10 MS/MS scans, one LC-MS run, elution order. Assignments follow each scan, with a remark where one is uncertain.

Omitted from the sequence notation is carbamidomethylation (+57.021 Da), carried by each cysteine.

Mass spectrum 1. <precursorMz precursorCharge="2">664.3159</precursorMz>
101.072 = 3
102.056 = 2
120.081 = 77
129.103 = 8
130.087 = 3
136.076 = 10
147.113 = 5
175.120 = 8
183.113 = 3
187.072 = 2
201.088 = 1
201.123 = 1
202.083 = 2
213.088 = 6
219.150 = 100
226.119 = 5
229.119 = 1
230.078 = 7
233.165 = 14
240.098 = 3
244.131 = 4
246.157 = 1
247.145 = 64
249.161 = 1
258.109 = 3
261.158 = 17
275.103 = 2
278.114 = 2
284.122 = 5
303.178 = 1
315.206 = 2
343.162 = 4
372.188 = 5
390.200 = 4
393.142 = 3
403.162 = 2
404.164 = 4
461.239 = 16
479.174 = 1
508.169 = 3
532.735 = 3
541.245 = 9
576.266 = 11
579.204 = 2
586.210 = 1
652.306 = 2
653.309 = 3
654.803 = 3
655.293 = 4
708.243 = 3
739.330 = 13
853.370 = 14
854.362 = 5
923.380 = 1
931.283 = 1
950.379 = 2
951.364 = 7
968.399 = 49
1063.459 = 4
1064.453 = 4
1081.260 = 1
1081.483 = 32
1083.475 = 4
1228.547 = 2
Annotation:
  147.113 y1
  261.158 y2
  390.200 y3
  461.239 y4
  576.266 y5
  739.330 y6
  853.370 y7
  968.399 y8
  1081.483 y9
  541.245 y9 2+
  1228.547 y10
  247.145 b2
  129.103 y1-H2O
  130.087 y1-NH3
  244.131 y2-NH3
  372.188 y3-H2O
  951.364 y8-NH3
  1064.453 y9-NH3
  532.735 y9-NH3 2+
  219.150 a2
  187.072 internal DA
  201.088 internal AE
  201.123 internal LN(+0.98)-CO
  202.083 internal N(+0.98)N-CO
  229.119 internal LN(+0.98)
  230.078 internal N(+0.98)N
  278.114 internal NY
  343.162 internal LN(+0.98)N
  393.142 internal N(+0.98)NY
  508.169 internal N(+0.98)NYD
  102.056 imm(E)
  120.081 imm(F)
  136.076 imm(Y)
Shortlist:
1. VFLN(+0.98)NYDAENK 0.65
2. VFLNN(+0.98)YDAENK 0.35

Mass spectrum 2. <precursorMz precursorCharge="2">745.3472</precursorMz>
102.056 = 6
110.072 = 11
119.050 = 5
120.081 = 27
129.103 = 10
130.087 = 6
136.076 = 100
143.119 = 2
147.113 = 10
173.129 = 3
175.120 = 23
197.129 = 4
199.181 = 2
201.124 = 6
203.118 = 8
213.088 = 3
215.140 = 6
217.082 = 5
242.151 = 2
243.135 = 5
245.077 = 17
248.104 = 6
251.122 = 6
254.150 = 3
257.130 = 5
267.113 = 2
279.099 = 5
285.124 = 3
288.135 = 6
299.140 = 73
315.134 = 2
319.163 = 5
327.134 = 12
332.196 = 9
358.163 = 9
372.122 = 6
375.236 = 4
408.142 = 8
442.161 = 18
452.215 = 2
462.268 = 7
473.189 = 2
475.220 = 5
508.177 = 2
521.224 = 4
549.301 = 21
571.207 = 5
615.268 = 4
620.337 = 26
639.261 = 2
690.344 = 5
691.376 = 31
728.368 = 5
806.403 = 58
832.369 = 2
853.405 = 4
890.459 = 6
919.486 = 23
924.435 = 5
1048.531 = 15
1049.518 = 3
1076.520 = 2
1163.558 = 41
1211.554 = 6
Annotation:
  175.120 y1
  375.236 y3
  462.268 y4
  549.301 y5
  620.337 y6
  691.376 y7
  806.403 y8
  919.486 y9
  1048.531 y10
  1163.558 y11
  327.134 b2
  442.161 b3
  571.207 b4
  299.140 a2
  173.129 internal SL-CO
  201.124 internal SL
  215.140 internal EL-CO
  217.082 internal DE-CO
  243.135 internal EL
  245.077 internal DE
  279.099 internal YD
  358.163 internal DEL
  408.142 internal YDE
  473.189 internal DELD
  521.224 internal YDEL
  102.056 imm(E)
  136.076 imm(Y)
Shortlist:
1. YYDELDAASSSLR 0.99

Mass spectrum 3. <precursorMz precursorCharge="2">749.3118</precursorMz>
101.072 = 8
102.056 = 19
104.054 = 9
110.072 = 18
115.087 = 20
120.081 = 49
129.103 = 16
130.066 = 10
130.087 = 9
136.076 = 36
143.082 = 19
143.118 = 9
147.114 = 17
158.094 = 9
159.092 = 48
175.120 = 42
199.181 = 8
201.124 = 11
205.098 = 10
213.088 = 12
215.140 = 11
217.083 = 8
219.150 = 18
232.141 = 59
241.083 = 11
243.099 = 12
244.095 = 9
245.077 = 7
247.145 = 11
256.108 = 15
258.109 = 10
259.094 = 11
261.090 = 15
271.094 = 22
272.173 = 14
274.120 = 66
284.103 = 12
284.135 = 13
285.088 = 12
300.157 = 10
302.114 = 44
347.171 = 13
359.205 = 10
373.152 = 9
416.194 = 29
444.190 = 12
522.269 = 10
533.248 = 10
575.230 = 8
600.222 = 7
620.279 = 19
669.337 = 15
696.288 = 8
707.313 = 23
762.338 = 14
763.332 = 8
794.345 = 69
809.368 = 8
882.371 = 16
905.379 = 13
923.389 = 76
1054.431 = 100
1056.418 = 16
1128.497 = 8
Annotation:
  175.120 y1
  232.141 y2
  347.171 y3
  533.248 y4
  620.279 y5
  707.313 y6
  794.345 y7
  923.389 y8
  1054.431 y9
  143.082 b2
  258.109 b3
  444.190 b4
  575.230 b5
  158.094 y1-NH3
  905.379 y8-H2O
  241.083 b3-NH3
  115.087 a2
  416.194 a4
  217.083 internal ES
  256.108 internal SW-H2O
  261.090 internal ME
  274.120 internal SW
  302.114 internal N(+0.98)W
  373.152 internal AN(+0.98)W
  102.056 imm(E)
  104.054 imm(M)
  159.092 imm(W)
Shortlist:
1. AAN(+0.98)WMESSSWDGR 0.99

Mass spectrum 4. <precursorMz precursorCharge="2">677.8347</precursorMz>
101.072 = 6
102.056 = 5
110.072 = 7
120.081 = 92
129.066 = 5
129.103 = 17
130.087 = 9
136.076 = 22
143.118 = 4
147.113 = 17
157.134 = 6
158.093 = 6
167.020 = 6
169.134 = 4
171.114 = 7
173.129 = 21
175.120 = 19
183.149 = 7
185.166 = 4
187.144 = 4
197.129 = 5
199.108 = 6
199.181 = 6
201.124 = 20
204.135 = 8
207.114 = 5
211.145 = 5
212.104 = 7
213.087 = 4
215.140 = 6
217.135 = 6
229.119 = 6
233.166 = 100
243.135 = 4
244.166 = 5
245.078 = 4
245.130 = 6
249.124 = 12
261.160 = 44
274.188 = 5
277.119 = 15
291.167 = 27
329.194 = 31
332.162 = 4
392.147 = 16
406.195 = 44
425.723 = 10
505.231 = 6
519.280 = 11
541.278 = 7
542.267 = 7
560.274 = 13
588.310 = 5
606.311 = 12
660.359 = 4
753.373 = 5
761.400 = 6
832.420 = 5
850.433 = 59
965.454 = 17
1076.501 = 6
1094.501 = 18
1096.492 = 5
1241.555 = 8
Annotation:
  147.113 y1
  204.135 y2
  291.167 y3
  406.195 y4
  519.280 y5
  606.311 y6
  753.373 y7
  850.433 y8
  425.723 y8 2+
  965.454 y9
  1094.501 y10
  261.160 b2
  505.231 b4
  129.103 y1-H2O
  130.087 y1-NH3
  832.420 y8-H2O
  1076.501 y10-H2O
  233.166 a2
  173.129 internal SI-CO
  201.124 internal SI
  213.087 internal DP
  217.135 internal PF-CO
  229.119 internal IN(+0.98)
  245.078 internal ED
  245.130 internal PF
  249.124 internal FE-CO
  277.119 internal FE
  332.162 internal PFS
  392.147 internal FED
  560.274 internal PFSIN(+0.98)
  102.056 imm(E)
  120.081 imm(F)
Shortlist:
1. IFEDPFSIN(+0.98)SGK 0.99

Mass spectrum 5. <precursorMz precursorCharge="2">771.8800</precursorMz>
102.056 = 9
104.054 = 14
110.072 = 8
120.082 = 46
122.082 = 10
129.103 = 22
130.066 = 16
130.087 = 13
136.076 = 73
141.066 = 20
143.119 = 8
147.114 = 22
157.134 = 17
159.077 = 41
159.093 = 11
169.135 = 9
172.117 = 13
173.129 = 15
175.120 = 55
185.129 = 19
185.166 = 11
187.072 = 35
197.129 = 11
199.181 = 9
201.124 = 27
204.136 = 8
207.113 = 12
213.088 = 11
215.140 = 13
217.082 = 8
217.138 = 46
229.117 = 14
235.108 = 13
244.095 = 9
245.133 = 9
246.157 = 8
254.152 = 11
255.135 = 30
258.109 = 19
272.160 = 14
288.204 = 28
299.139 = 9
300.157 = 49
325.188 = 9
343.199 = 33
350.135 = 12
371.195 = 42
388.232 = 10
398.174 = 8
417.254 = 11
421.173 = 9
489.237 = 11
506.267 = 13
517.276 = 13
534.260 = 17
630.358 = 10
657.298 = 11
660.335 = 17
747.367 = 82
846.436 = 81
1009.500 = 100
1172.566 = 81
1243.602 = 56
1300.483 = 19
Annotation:
  175.120 y1
  288.204 y2
  660.335 y5
  747.367 y6
  846.436 y7
  1009.500 y8
  1172.566 y9
  1243.602 y10
  187.072 b2
  300.157 b3
  371.195 b4
  534.260 b5
  159.077 a2
  272.160 a3
  343.199 a4
  506.267 a5
  157.134 internal AI-CO
  185.129 internal AI
  207.113 internal AY-CO
  235.108 internal AY
  244.095 internal NE
  398.174 internal AYY
  102.056 imm(E)
  136.076 imm(Y)
Shortlist:
1. N(+0.98)AIAYYVSNEELR 0.99

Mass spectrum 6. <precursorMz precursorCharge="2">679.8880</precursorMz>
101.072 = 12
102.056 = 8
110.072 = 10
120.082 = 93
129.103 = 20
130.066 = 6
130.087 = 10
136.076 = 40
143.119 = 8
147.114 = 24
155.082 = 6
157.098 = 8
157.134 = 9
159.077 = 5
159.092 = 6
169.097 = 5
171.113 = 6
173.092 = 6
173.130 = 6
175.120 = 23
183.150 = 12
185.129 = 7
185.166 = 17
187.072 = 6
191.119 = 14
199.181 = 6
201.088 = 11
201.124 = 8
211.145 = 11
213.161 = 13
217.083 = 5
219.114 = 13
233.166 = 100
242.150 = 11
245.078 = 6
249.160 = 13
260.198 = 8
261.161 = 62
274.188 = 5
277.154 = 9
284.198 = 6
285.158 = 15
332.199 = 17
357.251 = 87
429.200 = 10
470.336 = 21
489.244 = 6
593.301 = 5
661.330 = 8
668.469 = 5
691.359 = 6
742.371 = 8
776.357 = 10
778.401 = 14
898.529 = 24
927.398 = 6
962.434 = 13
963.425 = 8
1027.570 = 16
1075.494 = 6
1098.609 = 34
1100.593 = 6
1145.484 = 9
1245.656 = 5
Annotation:
  147.114 y1
  260.198 y2
  357.251 y3
  470.336 y4
  668.469 y6
  898.529 y8
  1027.570 y9
  1098.609 y10
  261.161 b2
  332.199 b3
  129.103 y1-H2O
  130.087 y1-NH3
  233.166 a2
  173.092 internal AE-CO
  183.150 internal IP-CO
  185.166 internal VI-CO
  191.119 internal FA-CO
  201.088 internal AE
  211.145 internal IP
  213.161 internal VI
  217.083 internal EN(+0.98)-CO
  219.114 internal FA
  245.078 internal EN(+0.98)
  429.200 internal N(+0.98)DVV
  102.056 imm(E)
  120.082 imm(F)
Shortlist:
1. IFAEN(+0.98)DVVIPLK 0.99

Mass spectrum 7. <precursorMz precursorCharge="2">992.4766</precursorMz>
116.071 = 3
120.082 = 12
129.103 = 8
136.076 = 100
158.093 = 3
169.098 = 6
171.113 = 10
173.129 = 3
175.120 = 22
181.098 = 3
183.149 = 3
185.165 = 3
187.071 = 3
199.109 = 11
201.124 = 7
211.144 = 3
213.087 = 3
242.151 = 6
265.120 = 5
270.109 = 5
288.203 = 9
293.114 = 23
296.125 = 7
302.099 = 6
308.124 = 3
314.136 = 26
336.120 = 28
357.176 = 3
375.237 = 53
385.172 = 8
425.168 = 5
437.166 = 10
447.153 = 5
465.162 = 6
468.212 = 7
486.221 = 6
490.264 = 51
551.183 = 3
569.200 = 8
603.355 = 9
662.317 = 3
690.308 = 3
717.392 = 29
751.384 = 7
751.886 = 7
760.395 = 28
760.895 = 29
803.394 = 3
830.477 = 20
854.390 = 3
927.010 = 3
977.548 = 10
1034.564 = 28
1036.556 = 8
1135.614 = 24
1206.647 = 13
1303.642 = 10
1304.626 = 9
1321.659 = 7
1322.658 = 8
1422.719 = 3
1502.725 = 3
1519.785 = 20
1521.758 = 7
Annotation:
  175.120 y1
  288.203 y2
  375.237 y3
  490.264 y4
  603.355 y5
  717.392 y6
  830.477 y7
  977.548 y8
  1034.564 y9
  1135.614 y10
  1206.647 y11
  1422.719 y13
  1519.785 y14
  760.395 y14 2+
  336.120 b3
  465.162 b4
  158.093 y1-NH3
  751.384 y14-H2O 2+
  751.886 y14-NH3 2+
  447.153 b4-H2O
  308.124 a3
  437.166 a4
  171.113 internal PT-CO
  173.129 internal SL-CO
  181.098 internal PT-H2O
  187.071 internal DA
  199.109 internal PT
  201.124 internal SL
  265.120 internal YE-CO
  293.114 internal YE
  296.125 internal PTD-H2O
  314.136 internal PTD
  385.172 internal PTDA
  486.221 internal PTDAT
  120.082 imm(F)
  136.076 imm(Y)
  760.895 y14 2+ 13C
Shortlist:
1. GDYEPTDATGFININ(+0.98)SLR 0.99

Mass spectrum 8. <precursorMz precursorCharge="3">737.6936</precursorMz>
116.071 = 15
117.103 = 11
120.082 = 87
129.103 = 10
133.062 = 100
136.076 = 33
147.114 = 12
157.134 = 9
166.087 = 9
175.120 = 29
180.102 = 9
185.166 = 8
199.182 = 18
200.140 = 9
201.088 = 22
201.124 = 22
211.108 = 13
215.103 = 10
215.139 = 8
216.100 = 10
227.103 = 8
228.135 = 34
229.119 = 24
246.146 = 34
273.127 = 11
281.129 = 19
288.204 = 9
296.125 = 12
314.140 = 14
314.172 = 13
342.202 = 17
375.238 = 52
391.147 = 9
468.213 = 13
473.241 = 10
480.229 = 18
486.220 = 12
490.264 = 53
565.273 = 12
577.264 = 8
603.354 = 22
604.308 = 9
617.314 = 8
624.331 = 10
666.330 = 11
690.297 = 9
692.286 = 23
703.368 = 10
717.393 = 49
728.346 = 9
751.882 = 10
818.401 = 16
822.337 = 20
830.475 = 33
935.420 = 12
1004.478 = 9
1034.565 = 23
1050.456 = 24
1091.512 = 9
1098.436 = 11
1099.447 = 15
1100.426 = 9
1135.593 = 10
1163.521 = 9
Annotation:
  175.120 y1
  288.204 y2
  375.238 y3
  490.264 y4
  603.354 y5
  717.393 y6
  830.475 y7
  1034.565 y9
  228.135 b2
  692.286 b6
  473.241 y4-NH3
  751.882 y14-NH3 2+
  211.108 b2-NH3
  200.140 a2
  201.124 internal SL
  227.103 internal EP
  229.119 internal IN(+0.98)
  486.220 internal PTDAT
  120.082 imm(F)
  136.076 imm(Y)
Shortlist:
1. VQGDYEPTDATGFININ(+0.98)SLR 0.99

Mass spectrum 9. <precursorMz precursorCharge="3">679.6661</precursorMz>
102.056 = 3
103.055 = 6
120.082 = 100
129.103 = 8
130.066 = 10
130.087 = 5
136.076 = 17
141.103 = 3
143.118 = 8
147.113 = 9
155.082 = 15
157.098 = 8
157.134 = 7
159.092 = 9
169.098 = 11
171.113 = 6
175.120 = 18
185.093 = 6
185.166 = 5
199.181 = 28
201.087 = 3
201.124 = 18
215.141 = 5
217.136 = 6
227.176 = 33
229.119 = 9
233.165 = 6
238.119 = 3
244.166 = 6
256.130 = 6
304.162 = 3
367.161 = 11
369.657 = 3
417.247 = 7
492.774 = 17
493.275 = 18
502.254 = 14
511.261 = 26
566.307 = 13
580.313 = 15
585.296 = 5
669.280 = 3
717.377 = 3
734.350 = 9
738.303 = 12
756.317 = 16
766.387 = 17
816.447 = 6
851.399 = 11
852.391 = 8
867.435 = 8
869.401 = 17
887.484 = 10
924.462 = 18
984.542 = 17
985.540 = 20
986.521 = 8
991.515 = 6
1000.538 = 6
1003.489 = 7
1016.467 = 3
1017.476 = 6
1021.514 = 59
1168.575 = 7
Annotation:
  175.120 y1
  304.162 y2
  417.247 y3
  580.313 y4
  766.387 y5
  867.435 y6
  924.462 y7
  1021.514 y8
  511.261 y8 2+
  1168.575 y9
  185.093 b2
  669.280 b7
  756.317 b8
  869.401 b9
  1016.467 b10
  1003.489 y8-H2O
  502.254 y8-H2O 2+
  738.303 b8-H2O
  851.399 b9-H2O
  157.098 a2
  155.082 internal PG
  201.124 internal SL
  238.119 internal PGT-H2O
  256.130 internal PGT
  367.161 internal PPGD
  102.056 imm(E)
  120.082 imm(F)
  136.076 imm(Y)
  159.092 imm(W)
Shortlist:
1. SPPGDTNSLFPGTWYLER 0.99

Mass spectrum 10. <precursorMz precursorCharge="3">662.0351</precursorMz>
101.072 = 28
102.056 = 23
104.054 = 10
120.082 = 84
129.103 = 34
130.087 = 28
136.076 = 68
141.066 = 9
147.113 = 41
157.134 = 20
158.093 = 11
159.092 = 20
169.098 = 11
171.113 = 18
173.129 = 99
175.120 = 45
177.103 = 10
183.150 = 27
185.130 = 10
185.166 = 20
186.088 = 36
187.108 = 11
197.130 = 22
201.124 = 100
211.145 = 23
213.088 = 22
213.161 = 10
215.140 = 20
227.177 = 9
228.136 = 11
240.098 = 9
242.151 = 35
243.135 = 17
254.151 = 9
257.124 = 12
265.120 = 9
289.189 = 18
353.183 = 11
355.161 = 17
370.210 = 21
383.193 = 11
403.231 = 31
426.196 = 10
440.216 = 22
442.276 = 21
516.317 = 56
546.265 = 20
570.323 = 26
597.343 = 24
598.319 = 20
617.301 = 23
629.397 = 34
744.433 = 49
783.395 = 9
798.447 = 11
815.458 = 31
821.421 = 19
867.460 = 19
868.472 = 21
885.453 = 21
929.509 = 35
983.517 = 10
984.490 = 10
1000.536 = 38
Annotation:
  147.113 y1
  289.189 y3
  403.231 y4
  516.317 y5
  629.397 y6
  744.433 y7
  815.458 y8
  929.509 y9
  1000.536 y10
  201.124 b2
  570.323 b5
  798.447 b7
  885.453 b8
  129.103 y1-H2O
  130.087 y1-NH3
  983.517 y10-NH3
  867.460 b8-H2O
  173.129 a2
  158.093 internal AN-CO
  169.098 internal SV-H2O
  171.113 internal VA
  185.166 internal VL-CO
  186.088 internal AN
  187.108 internal SV
  213.161 internal VL
  227.177 internal II
  228.136 internal IN
  242.151 internal LQ
  257.124 internal QQ
  370.210 internal LQQ
  101.072 imm(Q)
Shortlist:
1. TVLQQIDSVANADIINAAK 0.99

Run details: The sample analysed here came from Homo sapiens. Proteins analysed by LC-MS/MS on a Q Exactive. Experimental condition: method: Q Exactive, LC-MS/MS. Precursors were fragmented using HCD.